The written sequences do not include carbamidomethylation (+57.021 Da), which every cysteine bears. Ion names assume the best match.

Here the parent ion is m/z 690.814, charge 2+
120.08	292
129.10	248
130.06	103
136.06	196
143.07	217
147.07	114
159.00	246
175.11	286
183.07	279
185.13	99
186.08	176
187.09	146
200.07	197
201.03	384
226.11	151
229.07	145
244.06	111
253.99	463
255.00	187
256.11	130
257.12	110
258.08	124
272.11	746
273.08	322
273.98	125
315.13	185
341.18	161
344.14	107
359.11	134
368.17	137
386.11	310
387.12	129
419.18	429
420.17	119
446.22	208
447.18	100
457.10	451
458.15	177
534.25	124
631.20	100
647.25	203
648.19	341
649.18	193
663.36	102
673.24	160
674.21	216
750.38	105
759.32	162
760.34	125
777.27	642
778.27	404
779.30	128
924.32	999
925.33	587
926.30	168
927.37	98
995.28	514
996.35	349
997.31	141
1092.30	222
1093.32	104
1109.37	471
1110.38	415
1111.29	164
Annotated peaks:
| m/z | ion |
|---|---|
| 175.11 | y1 +R |
| 272.11 | y2 +P |
| 419.18 | y3 +F |
| 534.25 | y4 +D |
| 648.19 | y5 +N |
| 777.27 | y6 +E |
| 924.32 | y7 +F |
| 995.28 | y8 +A |
| 201.03 | b2 +(+42.01)-AS |
| 386.11 | b4 +AN |
| 457.10 | b5 +A |
| 631.20 | y5-NH3 |
| 183.07 | b2-H2O |
| 368.17 | b4-H2O |
| 244.06 | a3 |
| 253.99 | b3-H2O or y2-H2O |
| 1109.37 | y9 or b10 |
| 120.08 | imm(F) |
| 420.17 | y3 M+1 |
| 458.15 | b5 M+1 |
| 778.27 | y6 M+1 |
| 925.33 | y7 M+1 |
| 996.35 | y8 M+1 |
Assignment: (+42.01)-ASANAFENDFPR - high, 99%
Mods: acetylation on the N-terminus
Explained intensity: 56%
Backbone bonds with an ion: 9 of 11
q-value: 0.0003
From protein: Serine hydroxymethyltransferase (A0A913XLG8)
Protein positions: 2-13
Taxon: Exaiptasia diaphana
Observed mass: 1379.613 Da

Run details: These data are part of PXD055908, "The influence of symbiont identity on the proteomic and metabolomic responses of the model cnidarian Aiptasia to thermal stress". The sample comes from Exaiptasia diaphana. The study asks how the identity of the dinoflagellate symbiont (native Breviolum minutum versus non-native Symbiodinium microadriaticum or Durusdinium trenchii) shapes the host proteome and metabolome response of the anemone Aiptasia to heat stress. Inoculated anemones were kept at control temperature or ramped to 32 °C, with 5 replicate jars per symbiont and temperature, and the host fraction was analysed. The sample: material: host tissue fraction (symbionts removed). Enzyme: trypsin. The peptide ions were fragmented by HCD; the mass spectrometer was Orbitrap Fusion Lumos. Fragments were measured at unit resolution, so match them within 0.5 m/z.